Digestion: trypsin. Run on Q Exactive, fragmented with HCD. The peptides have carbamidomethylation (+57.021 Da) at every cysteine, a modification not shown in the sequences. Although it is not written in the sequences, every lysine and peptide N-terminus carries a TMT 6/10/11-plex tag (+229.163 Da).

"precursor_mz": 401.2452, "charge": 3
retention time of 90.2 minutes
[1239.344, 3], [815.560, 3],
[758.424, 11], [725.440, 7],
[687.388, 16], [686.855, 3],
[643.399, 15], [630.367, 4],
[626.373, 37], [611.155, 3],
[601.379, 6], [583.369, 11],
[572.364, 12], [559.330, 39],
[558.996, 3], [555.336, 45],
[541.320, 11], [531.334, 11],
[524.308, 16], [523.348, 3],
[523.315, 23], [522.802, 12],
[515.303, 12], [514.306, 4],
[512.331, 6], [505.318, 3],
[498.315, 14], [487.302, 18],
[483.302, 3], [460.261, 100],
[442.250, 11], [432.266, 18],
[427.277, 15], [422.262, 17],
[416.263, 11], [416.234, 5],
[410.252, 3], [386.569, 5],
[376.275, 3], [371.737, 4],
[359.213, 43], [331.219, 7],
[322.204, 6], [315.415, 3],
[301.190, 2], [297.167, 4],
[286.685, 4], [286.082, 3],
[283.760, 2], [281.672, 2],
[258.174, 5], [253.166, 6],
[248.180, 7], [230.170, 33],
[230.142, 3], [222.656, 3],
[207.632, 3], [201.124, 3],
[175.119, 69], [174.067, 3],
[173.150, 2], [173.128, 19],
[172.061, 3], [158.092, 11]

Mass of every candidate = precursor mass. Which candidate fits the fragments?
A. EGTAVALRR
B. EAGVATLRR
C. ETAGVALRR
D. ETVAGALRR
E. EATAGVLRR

D.

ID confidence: almost certain
Assigned peaks: 158.092 is y1-NH3; 173.128 is TV-CO internal; 175.119 is y1; 201.124 is TV internal; 222.656 is y3(2+); 230.170 is whole tag; 258.174 is y4(2+); 286.685 is y5(2+); 322.204 is y6(2+); 331.219 is y2; 359.213 is b1; 371.737 is y7(2+); 422.262 is y8(2+); 427.277 is y3-NH3; 432.266 is a2; 442.250 is b2-H2O; 460.261 is b2; 498.315 is y4-NH3; 514.306 is b8(2+); 531.334 is a3; 541.320 is b3-H2O; 555.336 is y5-NH3; 559.330 is b3; 572.364 is y5; 626.373 is y6-NH3; 630.367 is b4; 643.399 is y6; 687.388 is b5; 725.440 is y7-NH3; 758.424 is b6